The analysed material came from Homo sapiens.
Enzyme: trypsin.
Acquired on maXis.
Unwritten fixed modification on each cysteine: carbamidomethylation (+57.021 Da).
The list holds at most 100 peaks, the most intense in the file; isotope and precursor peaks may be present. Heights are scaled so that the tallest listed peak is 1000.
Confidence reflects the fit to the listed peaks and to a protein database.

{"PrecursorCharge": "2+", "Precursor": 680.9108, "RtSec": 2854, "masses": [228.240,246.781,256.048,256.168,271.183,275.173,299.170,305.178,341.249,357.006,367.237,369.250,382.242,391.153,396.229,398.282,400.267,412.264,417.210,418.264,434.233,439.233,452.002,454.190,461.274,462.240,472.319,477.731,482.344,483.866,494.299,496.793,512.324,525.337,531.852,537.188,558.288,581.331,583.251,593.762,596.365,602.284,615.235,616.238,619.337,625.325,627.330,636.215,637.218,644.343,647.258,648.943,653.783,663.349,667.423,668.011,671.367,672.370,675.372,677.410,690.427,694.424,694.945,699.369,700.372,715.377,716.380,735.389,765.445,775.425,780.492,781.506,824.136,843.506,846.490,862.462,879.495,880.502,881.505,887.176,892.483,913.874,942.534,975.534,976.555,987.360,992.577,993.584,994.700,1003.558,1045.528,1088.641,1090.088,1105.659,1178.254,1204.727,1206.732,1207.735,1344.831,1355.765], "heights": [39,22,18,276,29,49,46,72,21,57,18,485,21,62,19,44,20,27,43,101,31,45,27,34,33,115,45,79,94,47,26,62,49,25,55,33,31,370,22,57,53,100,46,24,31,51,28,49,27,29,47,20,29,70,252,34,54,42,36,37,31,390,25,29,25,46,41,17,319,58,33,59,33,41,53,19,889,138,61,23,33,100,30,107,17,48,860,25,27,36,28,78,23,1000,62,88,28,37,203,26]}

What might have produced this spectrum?
(+43.01)-LVLLNAIYLSAK 0.90

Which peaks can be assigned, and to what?
y3 305.178
y4 418.264
y5 581.331
y6 694.424
y7 765.445
y8 879.495
y9 992.577
y9++ 496.793
y10 1105.659
y11 1204.727
b2 256.168
b3 369.250
b5 596.365
b6 667.423
b7 780.492
y8-NH3 862.462
y9-NH3 975.534
y10-NH3 1088.641
a3 341.249
internal LNA 299.170
internal AIYL 461.274
y8 isotope 880.502
y8 2nd isotope 881.505
y9 isotope 993.584

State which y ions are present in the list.
y3, y4, y5, y6, y7, y8, y9, y10 and y11.